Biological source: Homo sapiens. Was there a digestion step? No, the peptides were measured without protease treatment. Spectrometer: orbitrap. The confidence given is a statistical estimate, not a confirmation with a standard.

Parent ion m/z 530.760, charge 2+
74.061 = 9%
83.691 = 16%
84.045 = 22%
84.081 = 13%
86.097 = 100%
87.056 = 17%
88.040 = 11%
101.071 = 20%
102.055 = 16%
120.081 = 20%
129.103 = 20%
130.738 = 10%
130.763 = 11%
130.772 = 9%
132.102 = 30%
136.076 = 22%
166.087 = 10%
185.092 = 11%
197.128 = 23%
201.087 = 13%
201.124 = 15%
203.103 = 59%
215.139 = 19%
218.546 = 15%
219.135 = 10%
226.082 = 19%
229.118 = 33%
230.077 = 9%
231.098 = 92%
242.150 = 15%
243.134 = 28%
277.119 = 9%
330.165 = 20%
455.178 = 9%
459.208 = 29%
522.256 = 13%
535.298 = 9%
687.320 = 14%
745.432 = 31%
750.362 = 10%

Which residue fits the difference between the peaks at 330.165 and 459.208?
The two peaks differ by 129.043; this matches glutamate (E), residue mass 129.043.

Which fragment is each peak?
{"132.102": "y1", "231.098": "b2", "330.165": "b3", "459.208": "b4", "687.320": "b6", "242.150": "y2-H2O", "243.134": "y2-NH3", "74.061": "a1", "203.103": "a2", "201.124": "int. EV-CO", "229.118": "int. EV", "230.077": "int. DN", "84.045": "immonium E-H2O", "86.097": "immonium L/I", "87.056": "immonium N", "88.040": "immonium D", "101.071": "immonium Q", "102.055": "immonium E"}

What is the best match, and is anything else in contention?
TEVELDNQI
Estimated confidence: 99%

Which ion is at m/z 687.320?
At m/z 687.320: b6, corresponding to the first 6 residues (TEVELD), charge 1+.